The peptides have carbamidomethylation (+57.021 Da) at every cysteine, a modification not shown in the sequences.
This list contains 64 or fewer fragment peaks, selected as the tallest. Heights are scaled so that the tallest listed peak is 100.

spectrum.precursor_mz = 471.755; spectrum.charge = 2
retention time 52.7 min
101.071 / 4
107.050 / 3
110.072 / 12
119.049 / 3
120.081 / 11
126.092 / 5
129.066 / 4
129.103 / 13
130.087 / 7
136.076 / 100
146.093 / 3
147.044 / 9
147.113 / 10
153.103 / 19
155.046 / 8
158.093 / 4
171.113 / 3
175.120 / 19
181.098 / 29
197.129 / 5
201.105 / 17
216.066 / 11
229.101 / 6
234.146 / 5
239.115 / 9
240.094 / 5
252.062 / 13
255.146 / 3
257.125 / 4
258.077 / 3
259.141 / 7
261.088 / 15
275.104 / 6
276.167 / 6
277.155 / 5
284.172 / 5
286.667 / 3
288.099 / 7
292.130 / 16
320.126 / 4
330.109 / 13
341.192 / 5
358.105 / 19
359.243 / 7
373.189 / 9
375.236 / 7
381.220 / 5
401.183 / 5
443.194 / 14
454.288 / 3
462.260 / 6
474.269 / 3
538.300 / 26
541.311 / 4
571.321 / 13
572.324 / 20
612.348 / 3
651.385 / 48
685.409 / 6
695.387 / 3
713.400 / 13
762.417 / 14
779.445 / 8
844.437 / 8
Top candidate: YQIYVTR - 0.99
Matched intensity: 40% | Backbone bonds with an ion: 6 of 6 | Protein: Glyoxylate reductase/hydroxypyruvate reductase (733128, Q1HPN4) | Location: 30-36 | Measured neutral mass: 941.495 Da
Matched peaks:
175.120: y(1)
276.167: y(2)
375.236: y(3)
538.300: y(4)
651.385: y(5)
779.445: y(6)
292.130: b(2)
158.093: y(1)-NH3
259.141: y(2)-NH3
762.417: y(6)-NH3
381.220: y(6)-H2O^2
275.104: b(2)-NH3
101.071: imm(Q)
136.076: imm(Y)

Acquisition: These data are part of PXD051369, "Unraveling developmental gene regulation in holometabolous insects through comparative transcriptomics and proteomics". The material is from Bombyx mori. The sample: material: whole animal; time: pupa, day 3 post-pupation; stage: pupa. Cleaved with trypsin. The fragmentation method was HCD, and the measurements were made on Orbitrap Exploris 480.